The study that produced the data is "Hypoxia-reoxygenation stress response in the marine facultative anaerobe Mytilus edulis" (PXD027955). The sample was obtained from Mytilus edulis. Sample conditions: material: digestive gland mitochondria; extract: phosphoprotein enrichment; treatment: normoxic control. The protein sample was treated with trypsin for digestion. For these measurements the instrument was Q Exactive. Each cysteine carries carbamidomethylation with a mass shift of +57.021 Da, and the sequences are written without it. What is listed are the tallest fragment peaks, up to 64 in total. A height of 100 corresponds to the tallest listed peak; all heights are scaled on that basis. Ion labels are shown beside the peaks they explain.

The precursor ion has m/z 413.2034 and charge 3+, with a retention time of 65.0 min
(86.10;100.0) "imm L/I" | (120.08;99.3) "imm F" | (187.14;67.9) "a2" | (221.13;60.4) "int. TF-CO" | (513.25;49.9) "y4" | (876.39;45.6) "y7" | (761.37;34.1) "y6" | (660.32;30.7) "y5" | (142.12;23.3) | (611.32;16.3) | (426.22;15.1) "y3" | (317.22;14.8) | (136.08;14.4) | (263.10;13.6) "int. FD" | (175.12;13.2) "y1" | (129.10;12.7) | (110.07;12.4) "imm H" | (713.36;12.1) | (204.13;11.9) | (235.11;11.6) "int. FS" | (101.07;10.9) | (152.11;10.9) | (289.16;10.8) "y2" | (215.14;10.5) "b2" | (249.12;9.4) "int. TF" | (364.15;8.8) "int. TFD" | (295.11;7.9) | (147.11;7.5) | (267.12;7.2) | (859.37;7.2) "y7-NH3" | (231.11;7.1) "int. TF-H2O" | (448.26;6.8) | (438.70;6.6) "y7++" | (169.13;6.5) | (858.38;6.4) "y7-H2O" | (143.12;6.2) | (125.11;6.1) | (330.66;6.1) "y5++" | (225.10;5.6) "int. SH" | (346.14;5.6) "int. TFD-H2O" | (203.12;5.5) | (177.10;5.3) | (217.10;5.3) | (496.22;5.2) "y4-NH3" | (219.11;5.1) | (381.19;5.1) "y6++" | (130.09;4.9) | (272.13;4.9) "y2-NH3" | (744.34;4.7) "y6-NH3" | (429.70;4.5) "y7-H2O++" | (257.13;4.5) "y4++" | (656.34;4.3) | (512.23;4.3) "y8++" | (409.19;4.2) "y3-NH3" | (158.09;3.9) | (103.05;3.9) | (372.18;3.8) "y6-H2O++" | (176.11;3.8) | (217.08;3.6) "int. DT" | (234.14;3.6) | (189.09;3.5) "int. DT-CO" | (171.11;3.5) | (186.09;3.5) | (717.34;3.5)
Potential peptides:
  LTFDTFSHNR, probability 99%
Chemical formula: C55H80N16O17; Calculated mass: 1236.5887 Da; Precursor error: -0.3 ppm; Cleavages seen: 8 of 9; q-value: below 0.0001; Observed mass: 1236.588 Da; Stretches of unproven order: L1-T2